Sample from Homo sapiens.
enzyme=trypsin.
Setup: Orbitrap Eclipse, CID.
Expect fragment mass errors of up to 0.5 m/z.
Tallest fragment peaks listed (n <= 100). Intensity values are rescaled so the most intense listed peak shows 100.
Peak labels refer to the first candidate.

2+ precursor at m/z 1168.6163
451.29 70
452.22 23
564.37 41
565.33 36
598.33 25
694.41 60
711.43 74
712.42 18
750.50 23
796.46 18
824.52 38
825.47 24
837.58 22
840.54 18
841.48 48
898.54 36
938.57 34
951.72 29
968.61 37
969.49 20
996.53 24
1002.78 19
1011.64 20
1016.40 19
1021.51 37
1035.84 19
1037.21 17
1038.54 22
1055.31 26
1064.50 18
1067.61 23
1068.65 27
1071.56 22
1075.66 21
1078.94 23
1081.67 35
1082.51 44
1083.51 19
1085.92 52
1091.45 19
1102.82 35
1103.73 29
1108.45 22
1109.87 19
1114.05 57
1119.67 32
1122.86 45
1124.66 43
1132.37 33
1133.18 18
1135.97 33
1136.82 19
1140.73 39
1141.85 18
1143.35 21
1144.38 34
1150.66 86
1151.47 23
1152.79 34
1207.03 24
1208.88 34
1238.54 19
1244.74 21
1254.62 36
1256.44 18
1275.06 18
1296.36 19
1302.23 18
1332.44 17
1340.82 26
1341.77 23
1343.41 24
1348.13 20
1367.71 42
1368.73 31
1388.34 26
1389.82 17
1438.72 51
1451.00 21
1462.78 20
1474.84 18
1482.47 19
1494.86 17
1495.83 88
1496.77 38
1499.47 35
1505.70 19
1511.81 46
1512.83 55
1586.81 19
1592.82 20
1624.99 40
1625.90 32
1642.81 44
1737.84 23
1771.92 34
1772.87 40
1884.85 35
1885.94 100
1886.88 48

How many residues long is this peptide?
Length: 14 residues.

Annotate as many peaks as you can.
451.29 y1
564.37 y2
750.50 y3
837.58 y4
938.57 y5
1438.72 y9
1495.83 y10
1642.81 y11
1771.92 y12
1884.85 y13
694.41 b3
841.48 b4
898.54 b5
1124.66 b7
1238.54 b8
1586.81 b11
1885.94 b13
1496.77 y10 isotope
1886.88 b13 isotope

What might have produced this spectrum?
{"(+304.21)-FLEFGPENC(+57.02)TSWIK(+304.21)": "very strong, 99%"}

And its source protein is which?
Crooked neck-like protein 1 (CRNKL1, Q9BZJ0), residues 632 to 645.